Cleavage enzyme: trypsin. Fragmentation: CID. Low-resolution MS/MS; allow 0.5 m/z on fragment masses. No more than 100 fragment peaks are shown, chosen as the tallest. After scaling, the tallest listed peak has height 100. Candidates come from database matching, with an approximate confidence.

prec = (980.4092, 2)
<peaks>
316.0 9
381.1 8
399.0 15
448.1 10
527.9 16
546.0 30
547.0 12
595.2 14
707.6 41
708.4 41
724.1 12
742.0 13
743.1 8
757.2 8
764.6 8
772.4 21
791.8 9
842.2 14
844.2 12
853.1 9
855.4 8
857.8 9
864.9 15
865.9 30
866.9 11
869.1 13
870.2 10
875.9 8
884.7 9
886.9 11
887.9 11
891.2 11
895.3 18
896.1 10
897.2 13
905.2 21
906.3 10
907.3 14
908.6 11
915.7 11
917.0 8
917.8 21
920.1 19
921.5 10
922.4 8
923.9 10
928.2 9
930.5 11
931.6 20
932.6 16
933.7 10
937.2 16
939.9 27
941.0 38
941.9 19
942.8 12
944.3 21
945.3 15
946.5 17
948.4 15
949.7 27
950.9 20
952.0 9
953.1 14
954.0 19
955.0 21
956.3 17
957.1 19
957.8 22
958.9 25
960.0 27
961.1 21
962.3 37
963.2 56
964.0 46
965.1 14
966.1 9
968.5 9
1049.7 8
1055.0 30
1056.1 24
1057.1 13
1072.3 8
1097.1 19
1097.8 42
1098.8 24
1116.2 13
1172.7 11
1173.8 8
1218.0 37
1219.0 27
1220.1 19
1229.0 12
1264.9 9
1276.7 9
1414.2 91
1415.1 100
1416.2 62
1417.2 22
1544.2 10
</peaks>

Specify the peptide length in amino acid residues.
It has 15 residues.

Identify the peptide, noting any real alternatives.
ETWEPVYDDDDFC(cam)LR (99%)

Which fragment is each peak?
y3+ 448.1
b4-H2O+ or y8++ 527.9
b4+ 546.0
b4+ isotope 547.0
y11++ 707.6
b6+ 742.0
b7+ 905.2
b7+ isotope 906.3
y14++ 915.7
y7+ 939.9
y8+ 1055.0
y8+ isotope 1056.1
y9+ 1218.0
y9+ isotope 1219.0
y11+ 1414.2
y11+ isotope 1415.1

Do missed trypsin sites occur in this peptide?
No missed sites.

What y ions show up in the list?
y3, y7, y8, y9, y11 and y14.

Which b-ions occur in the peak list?
b4, b6 and b7.

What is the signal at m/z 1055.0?
m/z 1055.0: y8+, the last 8 residues (DDDDFCLR), charge 1+.